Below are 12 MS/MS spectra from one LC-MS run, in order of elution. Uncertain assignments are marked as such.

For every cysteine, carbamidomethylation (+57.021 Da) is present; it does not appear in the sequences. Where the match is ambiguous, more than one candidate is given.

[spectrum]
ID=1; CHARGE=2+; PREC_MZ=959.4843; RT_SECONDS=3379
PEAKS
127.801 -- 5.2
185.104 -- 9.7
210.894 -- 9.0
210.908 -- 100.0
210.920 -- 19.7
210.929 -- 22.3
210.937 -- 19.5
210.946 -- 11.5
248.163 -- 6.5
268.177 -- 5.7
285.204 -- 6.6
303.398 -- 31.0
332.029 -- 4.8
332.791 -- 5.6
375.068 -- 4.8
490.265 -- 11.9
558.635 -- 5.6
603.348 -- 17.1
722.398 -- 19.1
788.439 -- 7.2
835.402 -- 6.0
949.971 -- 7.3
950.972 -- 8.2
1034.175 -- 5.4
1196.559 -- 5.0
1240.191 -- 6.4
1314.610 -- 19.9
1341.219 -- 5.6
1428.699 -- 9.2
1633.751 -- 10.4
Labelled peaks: 248.16 y2; 268.18 b2-NH3; 285.20 b2; 490.27 y4; 603.35 y5; 722.40 b6; 835.40 b14++; 949.97 p-H2O++; 1314.61 b11
Leading candidate: KRPQPDNAEYDINQTK at M+1 - high
Chemical formula: C81H129N25O29; Monoisotopic mass: 1915.9388 Da; Bond coverage: 5 of 15; Measured neutral mass: 1916.954 Da (M+1 peak)

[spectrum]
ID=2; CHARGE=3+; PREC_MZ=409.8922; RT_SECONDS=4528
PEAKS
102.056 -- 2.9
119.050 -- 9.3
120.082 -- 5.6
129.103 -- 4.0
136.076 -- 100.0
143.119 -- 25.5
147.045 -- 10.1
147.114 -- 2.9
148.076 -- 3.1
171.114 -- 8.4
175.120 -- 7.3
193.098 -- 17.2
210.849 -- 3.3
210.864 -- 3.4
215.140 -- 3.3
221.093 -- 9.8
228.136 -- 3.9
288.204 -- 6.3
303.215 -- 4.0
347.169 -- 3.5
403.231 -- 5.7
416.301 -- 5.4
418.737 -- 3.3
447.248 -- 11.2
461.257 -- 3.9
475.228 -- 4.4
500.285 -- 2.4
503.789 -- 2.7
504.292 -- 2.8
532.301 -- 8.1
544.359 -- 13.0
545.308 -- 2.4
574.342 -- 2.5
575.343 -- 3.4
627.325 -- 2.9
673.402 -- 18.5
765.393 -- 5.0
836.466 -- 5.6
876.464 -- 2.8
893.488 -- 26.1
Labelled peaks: 102.06 imm(E); 129.10 y1-H2O; 136.08 imm(Y); 143.12 int GL-CO; 147.11 y1; 171.11 int GL; 193.10 a2; 221.09 b2; 228.14 int GLG; 303.22 y2; 416.30 y3; 418.74 y6++; 447.25 y7++; 503.79 y8++; 504.29 y8++ isotope; 532.30 y9++; 544.36 y4; 673.40 y5; 836.47 y6; 876.46 y7-NH3; 893.49 y7
Leading candidate: YGLGYEQLRK at M+1 - very high
Chemical formula: C56H87N15O16; Monoisotopic mass: 1225.6455 Da; Bond coverage: 9 of 9; Measured neutral mass: 1226.655 Da (M+1 peak)

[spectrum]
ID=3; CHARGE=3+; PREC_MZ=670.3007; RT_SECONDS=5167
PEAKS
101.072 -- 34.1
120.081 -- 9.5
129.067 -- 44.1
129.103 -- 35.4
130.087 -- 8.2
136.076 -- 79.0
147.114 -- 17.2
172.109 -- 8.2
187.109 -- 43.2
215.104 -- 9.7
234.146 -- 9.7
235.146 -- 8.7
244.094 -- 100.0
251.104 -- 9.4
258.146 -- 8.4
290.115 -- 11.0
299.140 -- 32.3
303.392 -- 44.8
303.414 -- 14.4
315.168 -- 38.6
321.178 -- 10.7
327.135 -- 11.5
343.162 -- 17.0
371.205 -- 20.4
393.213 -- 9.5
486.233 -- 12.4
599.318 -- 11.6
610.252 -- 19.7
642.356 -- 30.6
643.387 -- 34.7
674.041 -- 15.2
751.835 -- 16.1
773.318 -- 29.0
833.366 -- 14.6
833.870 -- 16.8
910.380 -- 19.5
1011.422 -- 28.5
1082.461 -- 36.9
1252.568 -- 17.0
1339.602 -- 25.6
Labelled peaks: 101.07 a2; 129.07 b2; 129.10 y1-H2O; 130.09 y1-NH3; 136.08 imm(Y); 147.11 y1; 187.11 int DV-CO; 215.10 int DV; 234.15 y2; 244.09 b3; 251.10 int YS; 258.15 int SGI; 299.14 int YY-CO; 315.17 a4; 321.18 y3; 327.14 int YY; 343.16 b4; 610.25 y5; 751.84 y13++; 773.32 y6; 833.37 y14++; 833.87 y14++ isotope; 910.38 y7; 1011.42 y8; 1082.46 y9; 1252.57 y11; 1339.60 y12
Leading candidate: GADVYYSGIATHYCESSK at M+1 - very high
Chemical formula: C87H126N22O31S; Monoisotopic mass: 2006.8680 Da; Bond coverage: 14 of 17; Measured neutral mass: 2007.880 Da (M+1 peak)

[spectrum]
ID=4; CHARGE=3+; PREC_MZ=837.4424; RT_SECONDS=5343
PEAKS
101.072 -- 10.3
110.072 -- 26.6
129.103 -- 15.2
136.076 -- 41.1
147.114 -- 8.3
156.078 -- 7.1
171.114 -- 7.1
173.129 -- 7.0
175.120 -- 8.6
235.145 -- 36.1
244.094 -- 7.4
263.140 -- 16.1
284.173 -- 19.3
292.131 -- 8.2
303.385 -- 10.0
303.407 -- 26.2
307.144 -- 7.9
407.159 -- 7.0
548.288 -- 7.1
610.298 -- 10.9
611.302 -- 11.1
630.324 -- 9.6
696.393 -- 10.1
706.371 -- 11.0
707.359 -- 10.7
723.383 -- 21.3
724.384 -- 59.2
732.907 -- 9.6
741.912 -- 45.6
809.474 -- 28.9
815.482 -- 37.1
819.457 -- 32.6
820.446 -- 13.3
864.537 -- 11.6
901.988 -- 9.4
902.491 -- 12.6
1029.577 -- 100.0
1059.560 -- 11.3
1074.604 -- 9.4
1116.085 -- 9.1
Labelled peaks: 101.07 imm(Q); 110.07 imm(H); 129.10 y1-H2O; 136.08 imm(Y); 147.11 y1; 235.15 a2; 263.14 b2; 284.17 y2; 407.16 int YQD; 864.54 y8; 901.99 y16++; 902.49 y16++ isotope; 1059.56 y19++
Leading candidate: VYQDSISSLEHCPKPVITAVHK at M+2 - high
Chemical formula: C111H178N30O34S; Monoisotopic mass: 2507.2842 Da; Bond coverage: 6 of 21; Measured neutral mass: 2509.305 Da (M+2 peak)

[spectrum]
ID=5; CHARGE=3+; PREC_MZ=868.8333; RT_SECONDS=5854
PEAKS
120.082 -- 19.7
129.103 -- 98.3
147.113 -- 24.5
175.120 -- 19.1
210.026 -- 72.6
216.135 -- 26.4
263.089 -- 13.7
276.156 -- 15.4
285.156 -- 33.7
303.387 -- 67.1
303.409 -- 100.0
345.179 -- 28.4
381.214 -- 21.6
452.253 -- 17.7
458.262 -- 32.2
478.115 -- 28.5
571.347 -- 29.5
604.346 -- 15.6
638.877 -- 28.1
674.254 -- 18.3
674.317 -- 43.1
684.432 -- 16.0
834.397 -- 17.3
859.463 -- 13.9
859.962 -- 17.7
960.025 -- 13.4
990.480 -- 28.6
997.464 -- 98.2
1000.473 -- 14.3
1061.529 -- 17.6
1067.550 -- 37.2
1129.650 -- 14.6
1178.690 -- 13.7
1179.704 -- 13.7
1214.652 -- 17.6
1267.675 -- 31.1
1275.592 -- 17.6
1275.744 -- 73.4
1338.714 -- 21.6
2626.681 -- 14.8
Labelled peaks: 129.10 y1-H2O; 147.11 y1; 216.14 b2; 345.18 b3; 458.26 b4; 571.35 b5; 684.43 b6; 1178.69 y10; 1179.70 y10 isotope; 1275.74 y11
Leading candidate: SKEIIITAGGENIPPVHIENTIKK at M+3 - low; or SKEIIITAGGEN(deam)IPPVHIENTIKK at M+2 - low
Measured neutral mass: 2603.478 Da (M+3 peak)

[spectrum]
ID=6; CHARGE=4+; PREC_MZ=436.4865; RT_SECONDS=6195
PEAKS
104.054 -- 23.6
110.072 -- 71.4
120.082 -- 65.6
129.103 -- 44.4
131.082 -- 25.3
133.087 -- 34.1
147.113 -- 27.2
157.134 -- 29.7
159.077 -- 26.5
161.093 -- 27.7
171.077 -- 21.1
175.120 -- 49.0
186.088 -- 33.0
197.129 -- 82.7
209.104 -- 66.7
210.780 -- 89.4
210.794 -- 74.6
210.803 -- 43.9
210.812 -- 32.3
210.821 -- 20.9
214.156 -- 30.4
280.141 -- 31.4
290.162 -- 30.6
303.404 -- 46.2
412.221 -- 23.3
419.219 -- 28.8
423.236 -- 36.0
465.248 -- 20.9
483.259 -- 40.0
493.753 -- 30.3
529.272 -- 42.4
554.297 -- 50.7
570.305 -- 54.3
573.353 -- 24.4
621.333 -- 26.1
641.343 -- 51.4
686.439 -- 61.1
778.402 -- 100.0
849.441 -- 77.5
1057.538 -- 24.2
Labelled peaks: 110.07 imm(H); 120.08 imm(F); 131.08 int SA-CO; 159.08 int SA; 175.12 y1; 209.10 int AH; 214.16 a2; 280.14 int AHA; 412.22 b4-H2O; 423.24 y3; 483.26 b5-H2O; 493.75 y8++; 529.27 y9++; 554.30 b6-H2O; 570.31 y4; 621.33 y11++; 641.34 y5; 778.40 y6; 849.44 y7; 1057.54 y9
Leading candidate: QLTSAAIAHAHAFFTR at M+1 - very high
Chemical formula: C79H120N24O21; Monoisotopic mass: 1740.9060 Da; Bond coverage: 9 of 15; Measured neutral mass: 1741.917 Da (M+1 peak)

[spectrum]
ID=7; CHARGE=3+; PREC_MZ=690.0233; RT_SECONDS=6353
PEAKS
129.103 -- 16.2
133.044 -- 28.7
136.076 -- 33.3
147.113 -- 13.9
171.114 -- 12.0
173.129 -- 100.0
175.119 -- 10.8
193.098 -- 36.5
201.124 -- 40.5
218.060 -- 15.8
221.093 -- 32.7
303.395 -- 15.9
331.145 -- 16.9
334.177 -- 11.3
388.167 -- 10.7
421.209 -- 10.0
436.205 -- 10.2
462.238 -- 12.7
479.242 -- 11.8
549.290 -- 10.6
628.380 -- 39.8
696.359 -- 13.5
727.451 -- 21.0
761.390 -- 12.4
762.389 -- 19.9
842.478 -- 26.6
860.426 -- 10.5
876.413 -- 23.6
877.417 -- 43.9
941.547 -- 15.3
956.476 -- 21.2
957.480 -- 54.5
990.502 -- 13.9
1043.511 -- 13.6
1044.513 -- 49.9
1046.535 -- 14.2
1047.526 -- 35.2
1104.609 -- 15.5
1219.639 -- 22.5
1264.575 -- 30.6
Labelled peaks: 136.08 imm(Y); 173.13 a2; 175.12 y1; 201.12 b2; 628.38 y5; 727.45 y6; 842.48 y7; 941.55 y8; 1104.61 y9; 1219.64 y10
Leading candidate: SISTMSAGIDYVDVPEVKR at M+1 - very high
Chemical formula: C89H147N23O31S; Monoisotopic mass: 2066.0354 Da; Bond coverage: 8 of 18; Measured neutral mass: 2067.048 Da (M+1 peak)

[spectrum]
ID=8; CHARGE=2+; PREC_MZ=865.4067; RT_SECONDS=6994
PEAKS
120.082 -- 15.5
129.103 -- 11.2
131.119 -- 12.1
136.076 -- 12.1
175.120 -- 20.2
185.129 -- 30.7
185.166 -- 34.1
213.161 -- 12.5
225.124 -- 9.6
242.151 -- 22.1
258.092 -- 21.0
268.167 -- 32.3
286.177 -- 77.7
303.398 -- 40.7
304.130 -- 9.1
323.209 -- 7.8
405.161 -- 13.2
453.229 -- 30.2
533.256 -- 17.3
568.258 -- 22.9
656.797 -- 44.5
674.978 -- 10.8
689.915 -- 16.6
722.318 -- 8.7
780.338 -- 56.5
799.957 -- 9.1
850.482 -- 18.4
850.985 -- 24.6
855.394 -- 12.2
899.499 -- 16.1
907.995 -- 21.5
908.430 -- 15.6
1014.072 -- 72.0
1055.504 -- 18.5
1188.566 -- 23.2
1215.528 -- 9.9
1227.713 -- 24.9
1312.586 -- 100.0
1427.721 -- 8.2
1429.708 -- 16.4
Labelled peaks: 120.08 imm(F); 175.12 y1; 185.13 b2; 258.09 int PC; 268.17 b3-H2O; 286.18 b3; 405.16 int PCF; 453.23 y3; 533.26 int PCFK; 568.26 y4; 656.80 y10++; 722.32 y11++; 780.34 y6; 908.43 y7; 1055.50 y8; 1215.53 y9; 1312.59 y10
Leading candidate: LATMPCFKPDDFMR at M+1 - very high
Chemical formula: C76H117N19O21S3; Monoisotopic mass: 1727.7834 Da; Bond coverage: 10 of 13; Measured neutral mass: 1728.799 Da (M+1 peak)

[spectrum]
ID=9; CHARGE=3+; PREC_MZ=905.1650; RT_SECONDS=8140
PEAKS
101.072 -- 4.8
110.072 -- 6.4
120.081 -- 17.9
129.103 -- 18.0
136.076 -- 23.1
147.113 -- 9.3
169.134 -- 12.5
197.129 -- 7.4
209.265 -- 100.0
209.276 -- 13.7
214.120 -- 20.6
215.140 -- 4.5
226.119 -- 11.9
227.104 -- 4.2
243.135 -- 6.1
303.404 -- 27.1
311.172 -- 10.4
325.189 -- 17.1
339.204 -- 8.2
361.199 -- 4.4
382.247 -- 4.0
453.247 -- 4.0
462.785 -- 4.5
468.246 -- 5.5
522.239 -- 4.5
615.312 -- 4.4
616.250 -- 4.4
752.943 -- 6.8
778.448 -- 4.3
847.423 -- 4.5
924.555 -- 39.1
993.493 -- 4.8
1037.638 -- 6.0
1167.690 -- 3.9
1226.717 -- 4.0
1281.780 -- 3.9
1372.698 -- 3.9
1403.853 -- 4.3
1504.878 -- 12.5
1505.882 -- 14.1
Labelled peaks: 101.07 imm(Q); 120.08 imm(F); 129.10 y1-H2O; 136.08 imm(Y); 147.11 y1; 214.12 b2; 311.17 b3; 325.19 int PVQ; 339.20 int PQI; 453.25 int PVQGA; 462.79 y9++; 468.25 int PQIE; 752.94 y14++; 924.56 y9; 1037.64 y10; 1504.88 y14; 1505.88 y14 isotope
Leading candidate: VNPVQGAMYVFPQIEIPPKAIEAAK at M+3 - high
Chemical formula: C126H200N30O34S; Monoisotopic mass: 2709.4564 Da; Bond coverage: 6 of 24; Measured neutral mass: 2712.473 Da (M+3 peak)

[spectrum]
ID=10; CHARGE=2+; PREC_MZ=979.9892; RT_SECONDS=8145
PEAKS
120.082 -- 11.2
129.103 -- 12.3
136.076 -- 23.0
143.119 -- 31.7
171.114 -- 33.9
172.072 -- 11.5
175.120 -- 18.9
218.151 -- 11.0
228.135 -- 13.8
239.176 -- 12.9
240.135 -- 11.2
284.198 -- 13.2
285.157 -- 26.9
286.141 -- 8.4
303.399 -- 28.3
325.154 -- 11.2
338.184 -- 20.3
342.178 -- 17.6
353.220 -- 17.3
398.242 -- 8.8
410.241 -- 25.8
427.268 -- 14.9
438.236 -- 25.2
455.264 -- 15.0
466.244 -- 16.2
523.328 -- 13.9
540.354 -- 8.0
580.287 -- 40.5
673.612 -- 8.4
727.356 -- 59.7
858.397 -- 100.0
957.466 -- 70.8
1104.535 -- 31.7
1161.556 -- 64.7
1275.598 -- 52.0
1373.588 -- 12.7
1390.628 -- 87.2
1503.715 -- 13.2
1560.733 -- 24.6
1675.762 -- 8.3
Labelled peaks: 120.08 imm(F); 136.08 imm(Y); 143.12 a2; 171.11 b2; 172.07 int NG; 175.12 y1; 228.14 int LN; 284.20 b3; 285.16 int GLN; 286.14 int GID; 338.18 y2; 342.18 int GLNG; 398.24 b4; 427.27 a5; 438.24 b5-NH3; 455.26 b5; 466.24 y3; 580.29 y4; 727.36 y5; 858.40 y6; 957.47 y7; 1104.54 y8; 1161.56 y9; 1275.60 y10; 1390.63 y11; 1503.72 y12; 1560.73 y13
Leading candidate: IGLNGIDNGFVMFNQYR at M+1 - very high
Chemical formula: C88H132N24O25S; Monoisotopic mass: 1956.9516 Da; Bond coverage: 15 of 16; Measured neutral mass: 1957.964 Da (M+1 peak)

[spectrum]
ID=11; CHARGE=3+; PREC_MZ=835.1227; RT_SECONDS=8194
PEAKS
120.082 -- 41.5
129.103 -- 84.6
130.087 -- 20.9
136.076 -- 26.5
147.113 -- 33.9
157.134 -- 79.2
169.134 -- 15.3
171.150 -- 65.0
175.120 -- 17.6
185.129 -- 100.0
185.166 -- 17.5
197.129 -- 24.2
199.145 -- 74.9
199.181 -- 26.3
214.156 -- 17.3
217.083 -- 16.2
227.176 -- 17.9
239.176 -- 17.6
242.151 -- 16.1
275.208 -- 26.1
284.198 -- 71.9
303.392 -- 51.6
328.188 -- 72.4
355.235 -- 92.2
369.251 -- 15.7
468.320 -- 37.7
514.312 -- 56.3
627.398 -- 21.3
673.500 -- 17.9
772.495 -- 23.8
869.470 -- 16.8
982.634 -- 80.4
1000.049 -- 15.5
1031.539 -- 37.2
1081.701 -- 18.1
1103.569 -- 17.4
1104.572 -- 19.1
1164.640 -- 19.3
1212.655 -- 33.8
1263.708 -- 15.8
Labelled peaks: 120.08 imm(F); 129.10 y1-H2O; 130.09 y1-NH3; 136.08 imm(Y); 147.11 y1; 171.15 a2; 199.15 b2; 328.19 b3; 514.31 y4; 627.40 y5; 1031.54 y17++
Leading candidate: VVELPYQNPDFSM(ox)LLLLPNRK at M+1 - high
Chemical formula: C115H184N28O32S; Monoisotopic mass: 2501.3352 Da; Bond coverage: 6 of 20; Measured neutral mass: 2502.346 Da (M+1 peak)

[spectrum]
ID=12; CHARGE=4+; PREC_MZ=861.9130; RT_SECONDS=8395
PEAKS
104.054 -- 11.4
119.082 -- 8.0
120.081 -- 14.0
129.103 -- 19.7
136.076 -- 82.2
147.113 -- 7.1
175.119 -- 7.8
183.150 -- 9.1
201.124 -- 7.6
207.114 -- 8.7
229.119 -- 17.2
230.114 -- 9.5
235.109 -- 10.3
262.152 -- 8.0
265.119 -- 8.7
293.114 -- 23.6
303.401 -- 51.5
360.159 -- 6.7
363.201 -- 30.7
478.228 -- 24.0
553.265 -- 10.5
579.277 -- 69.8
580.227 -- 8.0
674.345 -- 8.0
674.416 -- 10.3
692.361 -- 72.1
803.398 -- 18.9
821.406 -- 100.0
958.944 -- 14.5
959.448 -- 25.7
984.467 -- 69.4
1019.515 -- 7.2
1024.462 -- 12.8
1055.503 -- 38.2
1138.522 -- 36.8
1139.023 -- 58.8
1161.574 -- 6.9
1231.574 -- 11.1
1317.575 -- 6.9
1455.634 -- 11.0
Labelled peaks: 104.05 imm(M); 120.08 imm(F); 136.08 imm(Y); 175.12 y1; 201.12 int LD-CO; 207.11 int AY-CO; 229.12 int LD; 235.11 int AY; 262.15 y2; 265.12 int YE-CO; 293.11 int YE; 360.16 int LDM; 363.20 y3; 478.23 y4; 579.28 y5; 580.23 b5; 674.35 y6-H2O; 692.36 y6; 803.40 b7-H2O; 821.41 b7; 958.94 b17++; 959.45 b17++ isotope; 984.47 y8; 1024.46 b18++; 1055.50 y9; 1138.52 b20++; 1139.02 b20++ isotope; 1161.57 b10
Leading candidate: TSDFEKLPDKPGDEELDMLDLAYELTDTSR at M+1 - high
Chemical formula: C148H231N35O57S; Monoisotopic mass: 3442.5974 Da; Bond coverage: 14 of 29; Measured neutral mass: 3443.623 Da (M+1 peak)

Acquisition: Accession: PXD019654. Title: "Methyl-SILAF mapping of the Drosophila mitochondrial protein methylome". The specimen is from Drosophila melanogaster. Cleaved with trypsin. Fragmentation method: HCD.